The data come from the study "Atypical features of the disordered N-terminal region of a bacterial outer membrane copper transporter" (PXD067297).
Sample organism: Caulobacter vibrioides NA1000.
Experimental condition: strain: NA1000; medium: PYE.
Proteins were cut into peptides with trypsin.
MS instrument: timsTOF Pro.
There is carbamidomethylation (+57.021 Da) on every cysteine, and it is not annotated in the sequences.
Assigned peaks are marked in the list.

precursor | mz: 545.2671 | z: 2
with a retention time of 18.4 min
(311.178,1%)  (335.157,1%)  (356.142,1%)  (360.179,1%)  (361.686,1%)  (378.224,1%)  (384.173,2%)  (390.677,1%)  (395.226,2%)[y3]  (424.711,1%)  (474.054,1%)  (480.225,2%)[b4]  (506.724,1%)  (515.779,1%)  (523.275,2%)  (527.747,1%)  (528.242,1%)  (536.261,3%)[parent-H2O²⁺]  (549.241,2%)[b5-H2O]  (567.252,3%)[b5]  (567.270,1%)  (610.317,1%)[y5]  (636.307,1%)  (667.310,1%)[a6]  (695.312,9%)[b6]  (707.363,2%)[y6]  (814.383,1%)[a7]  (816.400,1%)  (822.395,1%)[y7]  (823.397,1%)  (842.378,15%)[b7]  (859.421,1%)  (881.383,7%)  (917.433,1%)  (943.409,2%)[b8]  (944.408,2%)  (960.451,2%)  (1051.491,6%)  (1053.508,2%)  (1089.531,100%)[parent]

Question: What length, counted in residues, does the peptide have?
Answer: Peptide length = 9 residues.

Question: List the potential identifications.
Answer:
1. [-17.0265]-QRDPSQFTK, confident

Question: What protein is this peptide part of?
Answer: Lipoyl synthase (lipA, B8GW82), residues 218 to 226.

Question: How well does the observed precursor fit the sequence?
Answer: A theoretical m/z of 545.2698 puts the error at -5.0 ppm.

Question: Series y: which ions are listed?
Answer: y3, y5, y6 and y7.

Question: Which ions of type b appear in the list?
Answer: b4, b5, b6, b7 and b8.